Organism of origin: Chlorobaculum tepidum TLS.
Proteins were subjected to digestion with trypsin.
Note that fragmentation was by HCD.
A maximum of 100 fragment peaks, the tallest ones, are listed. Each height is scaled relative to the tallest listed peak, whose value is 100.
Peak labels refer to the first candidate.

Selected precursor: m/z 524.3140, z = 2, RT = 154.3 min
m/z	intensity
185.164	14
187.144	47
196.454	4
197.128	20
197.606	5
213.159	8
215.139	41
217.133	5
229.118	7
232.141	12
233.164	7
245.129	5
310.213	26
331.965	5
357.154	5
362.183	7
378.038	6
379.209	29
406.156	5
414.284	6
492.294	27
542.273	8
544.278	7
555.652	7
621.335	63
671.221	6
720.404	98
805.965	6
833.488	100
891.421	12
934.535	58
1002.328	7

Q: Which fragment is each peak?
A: 232.141 [y2 +GR], 379.209 [y3 +F], 492.294 [y4 +L], 621.335 [y5 +E], 720.404 [y6 +V], 833.488 [y7 +I], 934.535 [y8 +T], 215.139 [b2 +IT], 362.183 [y3-NH3], 197.128 [b2-H2O], 310.213 [b3-H2O], 187.144 [a2], 185.164 [IV-CO internal], 213.159 [IV internal], 229.118 [VE internal]

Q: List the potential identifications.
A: {"ITIVELFGR": 0.99}

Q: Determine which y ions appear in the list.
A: y2, y3, y4, y5, y6, y7 and y8.

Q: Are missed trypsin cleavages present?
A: No site was missed.